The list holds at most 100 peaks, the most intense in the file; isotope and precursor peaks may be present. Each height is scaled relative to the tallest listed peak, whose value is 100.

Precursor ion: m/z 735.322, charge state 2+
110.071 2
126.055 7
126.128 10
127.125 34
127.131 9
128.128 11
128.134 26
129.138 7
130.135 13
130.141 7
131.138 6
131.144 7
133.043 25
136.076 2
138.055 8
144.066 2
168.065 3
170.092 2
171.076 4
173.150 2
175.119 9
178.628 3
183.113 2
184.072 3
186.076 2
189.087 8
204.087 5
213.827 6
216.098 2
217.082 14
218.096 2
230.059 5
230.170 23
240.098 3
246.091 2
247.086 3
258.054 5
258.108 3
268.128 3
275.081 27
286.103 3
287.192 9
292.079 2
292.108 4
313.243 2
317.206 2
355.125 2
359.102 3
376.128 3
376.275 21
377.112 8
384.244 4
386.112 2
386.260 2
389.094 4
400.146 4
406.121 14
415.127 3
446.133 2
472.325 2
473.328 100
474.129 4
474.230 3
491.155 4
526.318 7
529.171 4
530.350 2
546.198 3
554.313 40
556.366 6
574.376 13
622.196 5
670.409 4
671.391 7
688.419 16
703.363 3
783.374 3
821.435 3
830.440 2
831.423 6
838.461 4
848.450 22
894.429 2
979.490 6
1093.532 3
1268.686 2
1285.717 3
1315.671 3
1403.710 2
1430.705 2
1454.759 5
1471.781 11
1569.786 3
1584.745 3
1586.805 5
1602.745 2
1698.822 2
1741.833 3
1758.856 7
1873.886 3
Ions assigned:
y1	376.275
y2	473.328
y3	574.376
y4	688.419
y5	848.450
y6	979.490
y7	1093.532
b2	217.082
b3	377.112
b4	491.155
b5	622.196
y3-H2O	556.366
y4-H2O	670.409
y4-NH3	671.391
y5-H2O	830.440
y5-NH3	831.423
b3-H2O	359.102
b4-NH3	474.129
a2	189.087
internal-NT	216.098
internal-NM-CO	218.096
internal-NM	246.091
internal-C[+57.0215]N-CO	247.086
internal-C[+57.0215]N	275.081
internal-MC[+57.0215]	292.079
internal-C[+57.0215]NT	376.128
internal-C[+57.0215]NM	406.121
imm C(cam)	133.043
intact tag	230.170
reporter	126.128
reporter	127.125
reporter	127.131
reporter	128.128
reporter	128.134
reporter	129.138
reporter	130.135
reporter	130.141
reporter	131.138
reporter	131.144
Call: SEC[+57.0215]NMC[+57.0215]NTPK[+229.1629], 99%
Modifications: carbamidomethylation on C3, carbamidomethylation on C6 and a TMT 6/10/11-plex tag on K10
Molecular formula: C54[13C]4H97N16[15N]O21S3
Calculated mass: 1468.6312 Da
Intensity explained: 66%
Backbone bonds with an ion: 8 of 9
Species: Homo sapiens
Neutral mass: 1468.629 Da

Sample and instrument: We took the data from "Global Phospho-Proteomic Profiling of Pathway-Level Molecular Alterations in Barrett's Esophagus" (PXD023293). Species sampled: Homo sapiens. Experimental condition: material: esophageal biopsy; multiplexed: Barrett's esophagus, paired adjacent normal and non-Barrett's control biopsies. Cleaved with trypsin. Instrument for these spectra: Q Exactive HF-X. Charge deconvolution was applied to those fragments whose charge was readable.